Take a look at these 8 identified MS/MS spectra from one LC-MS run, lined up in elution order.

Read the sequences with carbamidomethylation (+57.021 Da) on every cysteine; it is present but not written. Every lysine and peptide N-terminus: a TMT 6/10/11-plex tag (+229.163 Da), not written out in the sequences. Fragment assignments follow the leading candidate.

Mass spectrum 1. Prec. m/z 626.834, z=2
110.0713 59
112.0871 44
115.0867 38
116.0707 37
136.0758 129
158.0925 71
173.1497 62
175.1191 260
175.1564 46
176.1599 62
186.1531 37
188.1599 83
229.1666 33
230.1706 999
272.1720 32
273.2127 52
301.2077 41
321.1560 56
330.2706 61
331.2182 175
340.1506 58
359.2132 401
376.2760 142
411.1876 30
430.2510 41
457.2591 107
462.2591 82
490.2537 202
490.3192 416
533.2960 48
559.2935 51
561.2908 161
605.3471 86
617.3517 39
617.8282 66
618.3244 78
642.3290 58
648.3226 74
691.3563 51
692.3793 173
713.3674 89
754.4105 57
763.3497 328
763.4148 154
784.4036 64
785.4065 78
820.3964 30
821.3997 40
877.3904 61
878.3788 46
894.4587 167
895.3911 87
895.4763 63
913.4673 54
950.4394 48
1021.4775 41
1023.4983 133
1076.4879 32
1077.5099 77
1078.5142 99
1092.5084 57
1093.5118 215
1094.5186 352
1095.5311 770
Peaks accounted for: 376.2760 is y1 +K, 490.3192 is y2 +N, 605.3471 is y3 +D, 692.3793 is y4 +S, 763.4148 is y5 +A, 894.4587 is y6 +M, 359.2132 is b1 +E, 490.2537 is b2 +M, 561.2908 is b3 +A, 648.3226 is b4 +S, 763.3497 is b5 +D, 877.3904 is b6 +N, 331.2182 is a1, 462.2591 is a2, 533.2960 is a3, 617.8282 is parent-H2O^2, 618.3244 is parent-NH3^2, 230.1706 is whole tag, 878.3788 is b6 M+1, 895.4763 is y6 M+1
Ranked matches: {"EMASDNK": 0.99}
Mods: only the fixed ones
Cleavages seen: 6 of 6

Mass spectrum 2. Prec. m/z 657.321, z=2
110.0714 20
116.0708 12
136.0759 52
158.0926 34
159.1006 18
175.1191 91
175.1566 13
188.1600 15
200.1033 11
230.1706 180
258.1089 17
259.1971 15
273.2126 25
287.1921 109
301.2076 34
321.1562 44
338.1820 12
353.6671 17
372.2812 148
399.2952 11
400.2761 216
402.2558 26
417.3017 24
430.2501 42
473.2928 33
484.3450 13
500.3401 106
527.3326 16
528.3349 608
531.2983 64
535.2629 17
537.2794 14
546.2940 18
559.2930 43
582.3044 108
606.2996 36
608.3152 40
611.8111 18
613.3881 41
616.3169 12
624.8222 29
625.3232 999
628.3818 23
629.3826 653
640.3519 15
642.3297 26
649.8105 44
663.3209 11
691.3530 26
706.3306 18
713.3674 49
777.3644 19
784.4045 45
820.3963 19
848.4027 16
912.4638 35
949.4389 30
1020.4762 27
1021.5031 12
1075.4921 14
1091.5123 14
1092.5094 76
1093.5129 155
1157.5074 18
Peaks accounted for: 175.1191 is y1 +R, 338.1820 is y2 +Y, 537.2794 is y4 +AQ, 608.3152 is y5 +A, 301.2076 is b1 +A, 430.2501 is b2 +E, 559.2930 is b3 +E, 706.3306 is b4 +M[+15.9949], 777.3644 is b5 +A, 848.4027 is b6 +A, 158.0926 is y1-NH3, 321.1562 is y2-NH3, 691.3530 is y6-CH4SO, 949.4389 is y8-CH4SO, 642.3297 is b4-CH4SO, 713.3674 is b5-CH4SO, 784.4045 is b6-CH4SO, 912.4638 is b7-CH4SO, 273.2126 is a1, 402.2558 is a2, 531.2983 is a3, 820.3963 is a6, 625.3232 is parent-CH4SO^2, 136.0759 is imm Y, 230.1706 is whole tag
Ranked matches: {"AEEM[+15.9949]AAQYR": 0.90}
Mods: oxidation on M4
Cleavages seen: 8 of 8
From protein: Small ribosomal subunit protein bS1 (rpsA, P46228)

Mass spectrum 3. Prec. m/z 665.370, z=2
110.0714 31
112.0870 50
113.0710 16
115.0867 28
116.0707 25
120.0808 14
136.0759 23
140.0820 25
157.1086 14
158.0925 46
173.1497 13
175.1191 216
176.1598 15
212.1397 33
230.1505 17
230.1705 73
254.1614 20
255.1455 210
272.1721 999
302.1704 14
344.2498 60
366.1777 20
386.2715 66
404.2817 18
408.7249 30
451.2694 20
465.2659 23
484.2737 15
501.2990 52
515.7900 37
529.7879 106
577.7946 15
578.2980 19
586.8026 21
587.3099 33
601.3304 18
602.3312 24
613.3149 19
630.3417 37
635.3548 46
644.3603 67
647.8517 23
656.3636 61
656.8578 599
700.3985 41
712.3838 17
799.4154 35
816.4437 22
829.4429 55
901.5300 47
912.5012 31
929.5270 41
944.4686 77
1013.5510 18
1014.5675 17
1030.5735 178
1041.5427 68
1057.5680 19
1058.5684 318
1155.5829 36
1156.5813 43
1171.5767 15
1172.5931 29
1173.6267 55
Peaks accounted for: 175.1191 is y1 +R, 272.1721 is y2 +P, 601.3304 is y5 +SLE, 700.3985 is y6 +V, 829.4429 is y7 +E, 944.4686 is y8 +D, 386.2715 is b1 +R, 501.2990 is b2 +D, 630.3417 is b3 +E, 816.4437 is b5 +VS, 408.7249 is b5^2, 929.5270 is b6 +L, 465.2659 is b6^2, 1058.5684 is b7 +E, 529.7879 is b7^2, 157.1086 is y1-H2O, 158.0925 is y1-NH3, 254.1614 is y2-H2O, 255.1455 is y2-NH3, 484.2737 is b2-NH3, 613.3149 is b3-NH3, 712.3838 is b4-NH3, 799.4154 is b5-NH3, 912.5012 is b6-NH3, 1041.5427 is b7-NH3, 901.5300 is a6, 1030.5735 is a7, 656.3636 is parent-H2O^2, 656.8578 is parent-NH3^2, 112.0870 is imm R-NH3, 230.1705 is whole tag
Ranked matches: {"RDEVSLEPR": 0.99}
Mods: only the fixed ones
Cleavages seen: 8 of 8
From protein: Uracil phosphoribosyltransferase (upp, Q31MH4)

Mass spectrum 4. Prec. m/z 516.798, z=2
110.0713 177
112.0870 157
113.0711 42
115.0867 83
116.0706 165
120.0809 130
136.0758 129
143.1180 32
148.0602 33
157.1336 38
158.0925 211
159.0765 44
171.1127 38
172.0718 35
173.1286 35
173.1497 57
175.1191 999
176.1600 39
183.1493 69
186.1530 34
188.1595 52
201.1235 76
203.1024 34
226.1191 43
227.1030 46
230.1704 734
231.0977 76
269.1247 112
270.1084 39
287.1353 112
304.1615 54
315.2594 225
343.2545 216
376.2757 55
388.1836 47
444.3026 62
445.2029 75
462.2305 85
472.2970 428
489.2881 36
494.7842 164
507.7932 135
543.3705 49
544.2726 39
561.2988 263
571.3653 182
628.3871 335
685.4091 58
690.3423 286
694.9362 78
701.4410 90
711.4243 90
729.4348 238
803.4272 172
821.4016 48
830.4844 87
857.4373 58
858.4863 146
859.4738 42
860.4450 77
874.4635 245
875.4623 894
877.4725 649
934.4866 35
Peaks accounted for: 175.1191 is y1 +R, 304.1615 is y2 +E, 462.2305 is y4 +GT, 561.2988 is y5 +V, 690.3423 is y6 +E, 343.2545 is b1 +I, 472.2970 is b2 +E, 571.3653 is b3 +V, 628.3871 is b4 +G, 729.4348 is b5 +T, 158.0925 is y1-NH3, 287.1353 is y2-NH3, 388.1836 is y3-NH3, 445.2029 is y4-NH3, 544.2726 is y5-NH3, 711.4243 is b5-H2O, 315.2594 is a1, 444.3026 is a2, 543.3705 is a3, 701.4410 is a5, 507.7932 is parent-H2O^2, 159.0765 is int(GT), 203.1024 is int(TE-CO), 231.0977 is int(TE), 112.0870 is imm R-NH3, 230.1704 is whole tag
Ranked matches: {"IEVGTER": 0.99}
Mods: only the fixed ones
Cleavages seen: 6 of 6

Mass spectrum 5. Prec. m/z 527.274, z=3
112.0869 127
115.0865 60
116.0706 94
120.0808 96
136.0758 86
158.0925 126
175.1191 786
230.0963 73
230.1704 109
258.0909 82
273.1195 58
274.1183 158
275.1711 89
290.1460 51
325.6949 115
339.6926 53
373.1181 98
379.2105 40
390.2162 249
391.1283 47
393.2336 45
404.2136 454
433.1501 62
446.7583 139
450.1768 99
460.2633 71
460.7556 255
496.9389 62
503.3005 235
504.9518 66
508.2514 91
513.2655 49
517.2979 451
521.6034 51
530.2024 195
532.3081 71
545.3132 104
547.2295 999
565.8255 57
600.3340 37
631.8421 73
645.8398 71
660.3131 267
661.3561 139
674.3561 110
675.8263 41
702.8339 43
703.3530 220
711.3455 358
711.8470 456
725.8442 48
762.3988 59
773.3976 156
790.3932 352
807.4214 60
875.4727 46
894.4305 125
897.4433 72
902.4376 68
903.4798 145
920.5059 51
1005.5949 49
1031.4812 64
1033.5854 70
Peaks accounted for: 175.1191 is y1 +R, 290.1460 is y2 +D, 450.1768 is y3 +C, 547.2295 is y4 +P, 274.1183 is y4^2, 660.3131 is y5 +L, 773.3976 is y6 +I, 902.4376 is y7 +E, 1031.4812 is y8 +E, 393.2336 is b1 +Y, 275.1711 is b2^2 +R, 339.6926 is b3^2 +E, 807.4214 is b4 +E, 404.2136 is b4^2, 920.5059 is b5 +I, 460.7556 is b5^2, 1033.5854 is b6 +L, 517.2979 is b6^2, 565.8255 is b7^2 +P, 645.8398 is b8^2 +C, 703.3530 is b9^2 +D, 158.0925 is y1-NH3, 273.1195 is y2-NH3, 433.1501 is y3-NH3, 530.2024 is y4-NH3, 532.3081 is b2-NH3, 661.3561 is b3-NH3, 790.3932 is b4-NH3, 903.4798 is b5-NH3, 1005.5949 is a6, 521.6034 is parent-NH3^3, 230.0963 is int(PC-CO), 258.0909 is int(PC), 373.1181 is int(PCD), 112.0869 is imm R-NH3, 136.0758 is imm Y, 230.1704 is whole tag
Ranked matches: {"YREEILPCDR": 0.99}
Mods: only the fixed ones
Cleavages seen: 9 of 9
From protein: RING-type E3 ubiquitin transferase (Synpcc7942_1526, Q31N13)

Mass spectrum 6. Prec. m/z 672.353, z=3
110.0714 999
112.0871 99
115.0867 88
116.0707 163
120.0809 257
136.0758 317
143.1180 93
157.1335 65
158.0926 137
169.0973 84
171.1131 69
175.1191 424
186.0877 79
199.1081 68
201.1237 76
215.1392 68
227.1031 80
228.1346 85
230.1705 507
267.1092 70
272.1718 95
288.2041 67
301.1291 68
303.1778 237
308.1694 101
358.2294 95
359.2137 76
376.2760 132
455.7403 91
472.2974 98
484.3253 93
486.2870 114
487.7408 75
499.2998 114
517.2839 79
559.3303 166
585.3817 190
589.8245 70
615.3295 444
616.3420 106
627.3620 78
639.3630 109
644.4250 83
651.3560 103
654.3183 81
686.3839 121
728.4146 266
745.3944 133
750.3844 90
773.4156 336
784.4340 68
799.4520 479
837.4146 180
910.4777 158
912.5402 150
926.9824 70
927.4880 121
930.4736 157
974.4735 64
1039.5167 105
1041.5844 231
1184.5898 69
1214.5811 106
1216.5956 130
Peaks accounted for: 175.1191 is y1 +R, 288.2041 is y2 +I, 750.3844 is y6, 837.4146 is y7 +S, 974.4735 is y8 +H, 487.7408 is y8^2, 1216.5956 is y10 +LE, 358.2294 is b1 +Q, 486.2870 is b2 +Q, 615.3295 is b3 +E, 728.4146 is b4 +L, 799.4520 is b5 +A, 912.5402 is b6 +L, 1041.5844 is b7 +E, 589.8245 is b8^2 +H, 158.0926 is y1-NH3, 484.3253 is y4-CH4SO, 686.3839 is y6-CH4SO, 773.4156 is y7-CH4SO, 910.4777 is y8-CH4SO, 455.7403 is y8-CH4SO^2, 1039.5167 is y9-CH4SO, 267.1092 is int(EH), 110.0714 is imm H, 112.0871 is imm R-NH3, 230.1705 is whole tag, 616.3420 is b3 M+1
Ranked matches: {"QQELALEHSSDLM[+15.9949]IR": 0.99}
Mods: oxidation on M13
Cleavages seen: 11 of 14

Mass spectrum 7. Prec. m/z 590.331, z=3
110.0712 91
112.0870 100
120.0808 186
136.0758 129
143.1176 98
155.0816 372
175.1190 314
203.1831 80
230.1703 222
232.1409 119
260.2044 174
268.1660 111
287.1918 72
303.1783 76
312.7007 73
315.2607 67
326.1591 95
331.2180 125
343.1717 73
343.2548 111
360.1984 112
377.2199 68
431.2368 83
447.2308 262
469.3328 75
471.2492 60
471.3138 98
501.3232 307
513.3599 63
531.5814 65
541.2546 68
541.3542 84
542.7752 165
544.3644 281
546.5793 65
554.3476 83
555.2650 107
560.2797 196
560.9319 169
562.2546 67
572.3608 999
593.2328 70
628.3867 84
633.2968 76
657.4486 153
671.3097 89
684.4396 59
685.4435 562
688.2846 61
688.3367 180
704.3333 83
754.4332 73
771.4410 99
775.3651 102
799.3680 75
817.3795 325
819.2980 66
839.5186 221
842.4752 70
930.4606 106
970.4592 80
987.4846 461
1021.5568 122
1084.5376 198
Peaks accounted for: 175.1190 is y1 +R, 303.1783 is y2 +Q, 431.2368 is y3 +Q, 560.2797 is y4 +E, 688.3367 is y5 +Q, 817.3795 is y6 +E, 930.4606 is y7 +L, 987.4846 is y8 +G, 1084.5376 is y9 +P, 542.7752 is y9^2, 343.2548 is b1 +L, 501.3232 is b3 +TG, 572.3608 is b4 +A, 685.4435 is b5 +L, 839.5186 is b7 +PG, 671.3097 is y5-NH3, 799.3680 is y6-H2O, 970.4592 is y8-NH3, 554.3476 is b4-H2O, 315.2607 is a1, 544.3644 is a4, 657.4486 is a5, 155.0816 is int(PG), 268.1660 is int(LPG), 112.0870 is imm R-NH3, 230.1703 is whole tag
Ranked matches: {"LTGALPGLEQEQQR": 0.99}
Mods: only the fixed ones
Cleavages seen: 12 of 13

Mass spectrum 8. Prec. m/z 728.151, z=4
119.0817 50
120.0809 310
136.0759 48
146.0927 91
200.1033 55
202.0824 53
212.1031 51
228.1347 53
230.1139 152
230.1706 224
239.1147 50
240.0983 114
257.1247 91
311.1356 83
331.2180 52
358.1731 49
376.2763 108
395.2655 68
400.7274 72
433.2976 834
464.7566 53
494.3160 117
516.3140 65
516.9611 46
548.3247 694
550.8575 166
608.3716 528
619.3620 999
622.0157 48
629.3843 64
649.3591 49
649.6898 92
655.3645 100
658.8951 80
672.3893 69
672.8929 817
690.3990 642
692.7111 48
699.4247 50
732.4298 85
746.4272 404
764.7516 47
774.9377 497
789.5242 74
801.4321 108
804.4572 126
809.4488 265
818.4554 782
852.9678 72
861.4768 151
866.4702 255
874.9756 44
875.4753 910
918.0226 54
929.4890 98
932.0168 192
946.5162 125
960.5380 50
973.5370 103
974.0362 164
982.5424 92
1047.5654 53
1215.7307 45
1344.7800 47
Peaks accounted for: 376.2763 is y1 +K, 433.2976 is y2 +G, 548.3247 is y3 +D, 619.3620 is y4 +A, 690.3990 is y5 +A, 818.4554 is y6 +Q, 946.5162 is y7 +Q, 1047.5654 is y8 +T, 331.2180 is b1 +T, 789.5242 is b3 +KT, 395.2655 is b3^2, 494.3160 is b5^2 +PT, 550.8575 is b6^2 +L, 1215.7307 is b7 +D, 608.3716 is b7^2, 1344.7800 is b8 +E, 672.8929 is b8^2, 746.4272 is b9^2 +F, 774.9377 is b10^2 +G, 875.4753 is b12^2 +SN, 932.0168 is b13^2 +L, 982.5424 is b14^2 +T, 672.3893 is y5-H2O, 801.4321 is y6-NH3, 400.7274 is y6-H2O^2, 929.4890 is y7-NH3, 464.7566 is y7-H2O^2, 809.4488 is b11-H2O^2, 866.4702 is b12-H2O^2, 973.5370 is b14-H2O^2, 974.0362 is b14-NH3^2, 200.1033 is int(QA), 202.0824 is int(SN), 212.1031 is int(TQ-H2O), 228.1347 is int(NL), 230.1139 is int(TQ), 257.1247 is int(QQ), 358.1731 is int(TQQ), 120.0809 is imm F, 230.1706 is whole tag
Ranked matches: {"TKTPTLDEFGSNLTQQAADGK": 0.99}
Mods: only the fixed ones
Cleavages seen: 17 of 20

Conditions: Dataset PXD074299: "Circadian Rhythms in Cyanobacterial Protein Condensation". Sample source (organism): Synechococcus elongatus PCC 7942 = FACHB-805. The sample: strain: PCC 7942; time: dawn; extract: insoluble pellet fraction. The protein sample was treated with trypsin for digestion. The spectra come from Orbitrap Fusion Lumos, and fragmentation was by HCD.